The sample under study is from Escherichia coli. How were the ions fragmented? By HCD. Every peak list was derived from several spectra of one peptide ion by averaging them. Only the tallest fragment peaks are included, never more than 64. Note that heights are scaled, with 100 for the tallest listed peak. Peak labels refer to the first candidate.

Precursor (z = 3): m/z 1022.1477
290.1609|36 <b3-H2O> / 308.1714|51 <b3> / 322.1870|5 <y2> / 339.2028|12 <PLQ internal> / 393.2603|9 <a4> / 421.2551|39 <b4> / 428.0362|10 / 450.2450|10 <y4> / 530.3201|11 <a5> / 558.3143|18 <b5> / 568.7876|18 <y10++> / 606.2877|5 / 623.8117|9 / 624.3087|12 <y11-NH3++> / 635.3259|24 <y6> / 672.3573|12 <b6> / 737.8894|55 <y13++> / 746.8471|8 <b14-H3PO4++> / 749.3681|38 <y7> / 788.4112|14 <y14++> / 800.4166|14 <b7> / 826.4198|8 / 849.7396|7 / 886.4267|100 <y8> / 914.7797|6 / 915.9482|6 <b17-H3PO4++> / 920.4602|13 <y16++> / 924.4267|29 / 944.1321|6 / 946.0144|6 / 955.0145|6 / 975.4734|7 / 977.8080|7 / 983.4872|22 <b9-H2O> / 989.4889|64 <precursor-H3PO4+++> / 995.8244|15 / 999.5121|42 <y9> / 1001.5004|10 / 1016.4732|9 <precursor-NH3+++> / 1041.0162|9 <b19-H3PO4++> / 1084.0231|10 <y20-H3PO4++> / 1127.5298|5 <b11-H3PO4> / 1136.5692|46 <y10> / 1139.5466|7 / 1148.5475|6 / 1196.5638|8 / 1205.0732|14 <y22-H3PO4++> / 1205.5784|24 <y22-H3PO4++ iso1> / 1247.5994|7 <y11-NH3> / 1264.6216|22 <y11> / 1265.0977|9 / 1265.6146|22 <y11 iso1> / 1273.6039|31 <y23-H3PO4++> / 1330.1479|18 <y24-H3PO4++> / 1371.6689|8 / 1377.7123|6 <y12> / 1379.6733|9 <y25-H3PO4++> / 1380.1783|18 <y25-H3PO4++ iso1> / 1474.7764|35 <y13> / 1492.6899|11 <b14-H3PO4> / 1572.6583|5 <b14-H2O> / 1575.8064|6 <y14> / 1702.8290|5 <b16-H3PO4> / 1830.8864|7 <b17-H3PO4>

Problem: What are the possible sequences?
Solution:
  HAVIHNQSNGS[+79.9663]TYTPLQHIHNGQGAFR (prob. 0.85)
  HAVIHNQSNGST[+79.9663]YTPLQHIHNGQGAFR (prob. 0.05)
  HAVIHNQS[+79.9663]NGSTYTPLQHIHNGQGAFR (prob. 0.05)
Localization is not certain.

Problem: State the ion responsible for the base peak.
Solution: The peak at m/z 886.4267 is the ion y8, which here means the last 8 residues (HNGQGAFR), charge 1+.

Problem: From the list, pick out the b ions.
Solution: b3, b4, b5, b6 and b7.

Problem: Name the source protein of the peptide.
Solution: 2-oxoglutarate dehydrogenase E1 component (sucA, P0AFG3), residues 627 to 653.